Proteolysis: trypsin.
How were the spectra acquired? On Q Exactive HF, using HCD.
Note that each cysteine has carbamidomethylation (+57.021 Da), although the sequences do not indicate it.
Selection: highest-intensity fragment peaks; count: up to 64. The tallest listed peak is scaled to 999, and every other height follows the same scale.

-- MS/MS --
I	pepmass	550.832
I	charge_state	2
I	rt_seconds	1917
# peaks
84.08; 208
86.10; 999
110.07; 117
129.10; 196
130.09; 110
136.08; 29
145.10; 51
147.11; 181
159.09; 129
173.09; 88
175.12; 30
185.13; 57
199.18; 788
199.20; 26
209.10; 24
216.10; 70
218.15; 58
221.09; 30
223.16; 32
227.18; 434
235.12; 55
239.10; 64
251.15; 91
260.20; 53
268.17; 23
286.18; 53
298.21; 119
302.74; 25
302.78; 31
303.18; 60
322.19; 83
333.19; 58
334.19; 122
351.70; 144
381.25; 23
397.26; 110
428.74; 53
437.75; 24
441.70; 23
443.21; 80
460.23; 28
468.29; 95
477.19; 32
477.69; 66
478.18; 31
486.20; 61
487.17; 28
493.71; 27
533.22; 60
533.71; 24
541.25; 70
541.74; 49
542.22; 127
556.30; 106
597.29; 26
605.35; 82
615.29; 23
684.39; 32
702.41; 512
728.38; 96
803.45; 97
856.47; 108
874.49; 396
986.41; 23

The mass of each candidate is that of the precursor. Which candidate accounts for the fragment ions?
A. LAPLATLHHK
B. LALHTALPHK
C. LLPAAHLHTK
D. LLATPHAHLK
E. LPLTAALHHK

Candidate D. How many b and y ions match? 2 for A, 4 for B, 4 for C, 13 for D and 3 for E.

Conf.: 99%
Matched peaks:
- 84.08: imm. K-NH3
- 86.10: imm. L/I
- 110.07: imm. H
- 129.10: y1-H2O+
- 130.09: y1-NH3+
- 145.10: int AT-CO
- 147.11: y1+
- 173.09: int AT
- 185.13: int LA
- 199.18: a2+
- 209.10: int HA
- 223.16: int HL-CO
- 227.18: b2+
- 235.12: int PH
- 251.15: int HL
- 260.20: y2+
- 268.17: int LAT-H2O
- 286.18: int LAT
- 298.21: b3+
- 303.18: y5++
- 322.19: int AHL
- 351.70: y6++
- 381.25: b4-H2O+
- 397.26: y3+
- 428.74: y8-H2O++
- 437.75: y8++
- 443.21: int PHAH
- 468.29: y4+
- 556.30: int PHAHL
- 605.35: y5+
- 702.41: y6+
- 803.45: y7+
- 856.47: y8-H2O+
- 874.49: y8+